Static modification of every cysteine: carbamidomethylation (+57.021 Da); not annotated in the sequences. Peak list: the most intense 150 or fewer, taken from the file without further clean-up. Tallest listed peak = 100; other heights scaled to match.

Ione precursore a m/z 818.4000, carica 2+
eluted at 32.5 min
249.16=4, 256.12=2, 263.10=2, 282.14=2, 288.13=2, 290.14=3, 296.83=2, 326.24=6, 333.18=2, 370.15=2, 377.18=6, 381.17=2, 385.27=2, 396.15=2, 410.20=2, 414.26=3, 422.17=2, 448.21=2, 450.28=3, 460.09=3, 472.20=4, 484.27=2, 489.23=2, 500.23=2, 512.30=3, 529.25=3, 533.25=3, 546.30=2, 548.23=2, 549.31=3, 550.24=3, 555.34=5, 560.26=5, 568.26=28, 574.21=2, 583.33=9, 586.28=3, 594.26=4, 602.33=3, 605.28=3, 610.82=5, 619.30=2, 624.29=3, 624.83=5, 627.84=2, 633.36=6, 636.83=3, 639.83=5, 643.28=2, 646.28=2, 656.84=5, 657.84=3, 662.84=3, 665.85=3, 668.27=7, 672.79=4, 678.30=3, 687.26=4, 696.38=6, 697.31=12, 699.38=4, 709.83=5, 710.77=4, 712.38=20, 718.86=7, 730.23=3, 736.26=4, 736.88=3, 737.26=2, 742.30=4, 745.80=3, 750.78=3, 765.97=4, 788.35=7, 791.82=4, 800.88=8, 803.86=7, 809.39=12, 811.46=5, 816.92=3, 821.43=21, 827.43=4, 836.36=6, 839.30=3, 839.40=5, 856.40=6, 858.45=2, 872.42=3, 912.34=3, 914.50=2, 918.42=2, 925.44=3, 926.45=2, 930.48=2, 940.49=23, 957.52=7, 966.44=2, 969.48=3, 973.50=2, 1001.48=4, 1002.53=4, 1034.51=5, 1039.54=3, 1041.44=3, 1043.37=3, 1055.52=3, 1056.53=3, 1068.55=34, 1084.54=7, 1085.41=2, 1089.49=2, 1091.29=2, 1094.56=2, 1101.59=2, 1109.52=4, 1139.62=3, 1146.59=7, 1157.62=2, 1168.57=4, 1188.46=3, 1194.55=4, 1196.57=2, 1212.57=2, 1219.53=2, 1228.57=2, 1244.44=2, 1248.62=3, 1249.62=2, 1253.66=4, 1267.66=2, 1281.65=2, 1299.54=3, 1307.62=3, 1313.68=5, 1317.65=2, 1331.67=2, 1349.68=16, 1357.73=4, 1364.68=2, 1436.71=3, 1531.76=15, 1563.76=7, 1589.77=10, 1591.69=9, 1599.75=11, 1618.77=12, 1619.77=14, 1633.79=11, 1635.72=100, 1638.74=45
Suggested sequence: VLLGEAEVEQPTTSY (0.85); else something else (0.15)
Chemical formula: C72H114N16O27; Theoretical neutral mass: 1634.8039 Da; Intensity explained: 20%; Cleavages seen: 8 of 14; Protein match: Fatty acid synthase subunit beta (PDIGIT_LOCUS13349, A0A9W4UNV6); Residues: 1673-1687; Organism: Periconia digitata; Order taken from the database: V1-L3, G4-E5, P11-T12, T13-Y15
Fragment annotation: 370.15 (y3), 568.26 (y5), 326.24 (b3), 512.30 (b5), 583.33 (b6), 712.38 (b7), 811.46 (b8), 940.49 (b9), 1068.55 (b10), 550.24 (y5-H2O), 678.30 (y6-H2O), 1248.62 (b12-H2O), 1349.68 (b13-H2O), 1436.71 (b14-H2O), 809.39 (parent-H2O 2+), 1249.62 (b12-H2O iso1)

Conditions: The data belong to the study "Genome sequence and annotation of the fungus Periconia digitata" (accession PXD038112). Sample: Periconia digitata. The proteins underwent trypsin digestion. Measured on timsTOF Pro.